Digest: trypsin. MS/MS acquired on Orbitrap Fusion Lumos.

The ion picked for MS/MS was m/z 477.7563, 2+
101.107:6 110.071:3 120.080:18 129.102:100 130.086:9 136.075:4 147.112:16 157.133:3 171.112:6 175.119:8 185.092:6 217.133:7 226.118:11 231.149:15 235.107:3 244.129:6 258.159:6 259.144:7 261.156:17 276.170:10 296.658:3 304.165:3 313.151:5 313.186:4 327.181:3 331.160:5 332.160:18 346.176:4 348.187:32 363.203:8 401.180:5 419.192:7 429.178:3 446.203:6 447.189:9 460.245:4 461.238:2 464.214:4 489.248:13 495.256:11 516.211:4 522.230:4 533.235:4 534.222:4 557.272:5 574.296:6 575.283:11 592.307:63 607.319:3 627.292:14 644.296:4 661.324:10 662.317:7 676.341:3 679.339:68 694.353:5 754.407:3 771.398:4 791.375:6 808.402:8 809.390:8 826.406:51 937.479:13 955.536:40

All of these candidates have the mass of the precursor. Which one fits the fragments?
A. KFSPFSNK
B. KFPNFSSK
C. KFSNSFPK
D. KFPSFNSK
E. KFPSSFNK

A, which is KFSPFSNK. Matched b and y fragment ions: 14 for A, 5 for B, 8 for C, 9 for D and 8 for E.

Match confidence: 0.99
Ion assignments:
y1-H2O: 129.102
y6: 679.339
y5: 592.307
y7: 826.406
y3: 348.187
int. FSP: 332.160
F immonium: 120.080
y2: 261.156
y1: 147.112
y4: 495.256
y5-NH3: 575.283
b2: 276.170
y6-H2O: 661.324
y1-NH3: 130.086
y7-NH3: 809.390
b3: 363.203
b7: 808.402
y6-NH3: 662.317
b2-NH3: 259.144
int. SPFS: 419.192
y2-NH3: 244.129
int. SP: 185.092
y5-H2O: 574.296
int. PFSN: 446.203
b2-H2O: 258.159
a1: 101.107
b7-NH3: 791.375
b6: 694.353
y3-NH3: 331.160
b3-NH3: 346.176
b5: 607.319
int. FS: 235.107
b5²⁺: 304.165
y5²⁺: 296.658
b6-H2O: 676.341